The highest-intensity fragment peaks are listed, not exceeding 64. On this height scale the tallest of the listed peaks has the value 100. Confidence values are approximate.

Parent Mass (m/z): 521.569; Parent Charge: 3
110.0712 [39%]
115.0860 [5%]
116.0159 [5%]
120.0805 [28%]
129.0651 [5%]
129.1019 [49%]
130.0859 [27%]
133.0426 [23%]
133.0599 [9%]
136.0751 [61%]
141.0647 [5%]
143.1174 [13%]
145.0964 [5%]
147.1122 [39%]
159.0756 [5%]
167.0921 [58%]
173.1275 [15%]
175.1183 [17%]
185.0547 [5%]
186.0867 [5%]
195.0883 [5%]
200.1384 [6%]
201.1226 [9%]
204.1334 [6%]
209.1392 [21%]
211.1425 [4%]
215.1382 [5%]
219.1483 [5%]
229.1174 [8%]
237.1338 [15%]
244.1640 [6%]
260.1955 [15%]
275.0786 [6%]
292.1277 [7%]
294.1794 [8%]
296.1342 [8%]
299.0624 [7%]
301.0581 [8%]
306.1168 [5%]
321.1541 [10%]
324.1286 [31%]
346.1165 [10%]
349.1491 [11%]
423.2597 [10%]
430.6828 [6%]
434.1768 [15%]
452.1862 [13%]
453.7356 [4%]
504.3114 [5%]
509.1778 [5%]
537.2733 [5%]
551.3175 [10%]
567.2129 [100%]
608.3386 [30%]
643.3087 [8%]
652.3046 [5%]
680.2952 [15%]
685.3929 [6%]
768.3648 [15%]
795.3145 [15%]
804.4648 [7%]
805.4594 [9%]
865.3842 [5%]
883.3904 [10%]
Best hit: [+57.0215]-HEQDLDC[+57.0215]GGAYIK 70%; else H[+57.0215]EQDLDC[+57.0215]GGAYIK 15%
Source protein: Calreticulin (PHATRDRAFT_41172, B7GDH4)
Observed mass: 1561.685 Da
Annotation for the first candidate: 110.0712 is imm(H); 129.0651 is GA internal; 129.1019 is y1-H2O; 130.0859 is y1-NH3; 133.0426 is imm(C(cam)); 136.0751 is imm(Y); 147.1122 is y1; 167.0921 is a1; 186.0867 is GGA internal; 195.0883 is b1; 201.1226 is DL-CO internal; 229.1174 is DL internal; 260.1955 is y2; 275.0786 is C[+57.0215]GG internal; 292.1277 is GAY internal; 296.1342 is a2; 306.1168 is b2-H2O; 324.1286 is b2; 346.1165 is C[+57.0215]GGA internal; 349.1491 is GGAY internal; 423.2597 is y3; 434.1768 is b3-H2O; 452.1862 is b3; 551.3175 is y5; 567.2129 is b4; 608.3386 is y6; 652.3046 is a5; 680.2952 is b5; 768.3648 is y7; 795.3145 is b6; 865.3842 is y8-H2O; 883.3904 is y8

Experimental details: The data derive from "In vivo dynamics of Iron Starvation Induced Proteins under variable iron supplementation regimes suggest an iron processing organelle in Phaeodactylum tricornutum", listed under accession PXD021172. Species of origin: Phaeodactylum tricornutum. Digested with trypsin. The spectra were recorded on Q Exactive Plus.